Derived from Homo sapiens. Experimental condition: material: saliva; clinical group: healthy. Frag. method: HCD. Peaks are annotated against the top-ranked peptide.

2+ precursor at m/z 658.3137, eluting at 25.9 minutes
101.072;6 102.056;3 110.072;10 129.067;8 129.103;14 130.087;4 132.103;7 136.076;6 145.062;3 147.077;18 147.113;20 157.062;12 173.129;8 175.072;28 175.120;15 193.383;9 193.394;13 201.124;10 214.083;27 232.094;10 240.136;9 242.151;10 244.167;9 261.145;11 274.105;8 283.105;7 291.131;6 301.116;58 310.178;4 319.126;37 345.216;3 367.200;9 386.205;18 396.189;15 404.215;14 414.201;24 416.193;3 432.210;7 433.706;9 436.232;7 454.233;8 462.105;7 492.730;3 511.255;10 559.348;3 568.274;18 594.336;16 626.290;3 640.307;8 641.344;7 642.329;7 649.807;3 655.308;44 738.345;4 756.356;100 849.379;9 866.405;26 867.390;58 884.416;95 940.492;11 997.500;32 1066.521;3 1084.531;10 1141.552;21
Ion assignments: {"imm. Q": 101.072, "y(1)-H2O": 129.103, "y(1)-NH3": 130.087, "imm. Y": 136.076, "int. SG": 145.062, "a(2)": 147.077, "y(1)": 147.113, "b(2)-H2O": 157.062, "int. SI-CO": 173.129, "b(2)": 175.072, "int. SI": 201.124, "b(3)-H2O": 214.083, "b(3)": 232.094, "int. IQ": 242.151, "a(4)": 291.131, "b(4)-H2O": 301.116, "y(2)": 310.178, "b(4)": 319.126, "y(3)": 367.200, "int. GSIQ": 386.205, "a(5)": 404.215, "b(5)-H2O": 414.201, "b(5)": 432.210, "y(9)-H2O²⁺": 433.706, "y(4)": 454.233, "y(5)": 511.255, "y(6)": 568.274, "y(7)": 655.308, "y(8)-H2O": 738.345, "y(8)": 756.356, "y(9)-H2O": 866.405, "y(9)-NH3": 867.390, "y(9)": 884.416, "y(10)": 997.500, "y(11)-H2O": 1066.521, "y(11)": 1084.531, "y(12)": 1141.552}
Best match: SSGSIQTSGGSGYK
Confidence: 0.99
PTMs: none | Chemical formula: C53H86N16O23 | Calculated monoisotopic mass: 1314.6052 Da | Mass error: +5.8 ppm | Backbone bonds with an ion: 12 of 13 | Taxon: Homo sapiens | Stretches of unproven order: none